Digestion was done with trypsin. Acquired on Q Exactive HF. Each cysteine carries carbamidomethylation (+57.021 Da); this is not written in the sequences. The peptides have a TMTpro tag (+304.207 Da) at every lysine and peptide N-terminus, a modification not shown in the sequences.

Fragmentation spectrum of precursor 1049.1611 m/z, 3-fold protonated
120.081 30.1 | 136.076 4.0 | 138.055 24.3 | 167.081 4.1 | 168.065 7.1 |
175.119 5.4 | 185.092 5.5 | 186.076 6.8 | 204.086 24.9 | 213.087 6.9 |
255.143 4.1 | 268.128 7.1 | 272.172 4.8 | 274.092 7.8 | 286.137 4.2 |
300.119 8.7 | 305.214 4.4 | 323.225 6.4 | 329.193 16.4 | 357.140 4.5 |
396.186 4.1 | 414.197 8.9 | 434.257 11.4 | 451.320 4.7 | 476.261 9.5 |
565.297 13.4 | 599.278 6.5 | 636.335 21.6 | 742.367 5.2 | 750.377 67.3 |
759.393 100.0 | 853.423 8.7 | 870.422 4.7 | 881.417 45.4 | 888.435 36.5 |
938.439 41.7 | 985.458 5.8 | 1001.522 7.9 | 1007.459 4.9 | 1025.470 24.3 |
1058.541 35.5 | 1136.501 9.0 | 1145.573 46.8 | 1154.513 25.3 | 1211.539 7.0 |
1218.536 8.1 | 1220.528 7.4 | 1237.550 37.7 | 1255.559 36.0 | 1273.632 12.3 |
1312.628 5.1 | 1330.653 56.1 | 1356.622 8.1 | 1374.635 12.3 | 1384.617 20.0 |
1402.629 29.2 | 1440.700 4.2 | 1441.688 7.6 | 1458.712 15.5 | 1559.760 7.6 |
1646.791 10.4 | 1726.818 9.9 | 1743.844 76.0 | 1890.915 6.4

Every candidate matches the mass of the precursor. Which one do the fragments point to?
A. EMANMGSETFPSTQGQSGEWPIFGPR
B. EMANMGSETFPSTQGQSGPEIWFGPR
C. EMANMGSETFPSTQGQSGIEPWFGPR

EMANMGSETFPSTQGQSGIEPWFGPR, candidate C. The b and y ion matches total 25 for A, 25 for B and 27 for C.

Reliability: near certain
Matched peaks: 120.081: imm. F, 167.081: internal PS-H2O, 175.119: y1, 185.092: internal PS, 255.143: y2-NH3, 268.128: internal PST-H2O, 272.172: y2, 286.137: internal PST, 305.214: tag ion, 329.193: y3, 414.197: internal PSTQ, 434.257: b1, 476.261: y4, 565.297: b2, 599.278: internal PSTQGQ, 636.335: b3, 742.367: y6-NH3, 750.377: b4, 759.393: y6, 853.423: a5, 870.422: y7-H2O, 881.417: b5, 888.435: y7, 938.439: b6, 1001.522: y8, 1007.459: b7-H2O, 1025.470: b7, 1058.541: y9, 1136.501: b8-H2O, 1145.573: y10, 1154.513: b8, 1237.550: b9-H2O, 1255.559: b9, 1273.632: y11, 1330.653: y12, 1356.622: y25^2, 1374.635: a10, 1384.617: b10-H2O, 1402.629: b10, 1440.700: y13-H2O, 1441.688: y13-NH3, 1458.712: y13, 1559.760: y14, 1646.791: y15, 1726.818: y16-NH3, 1743.844: y16, 1890.915: y17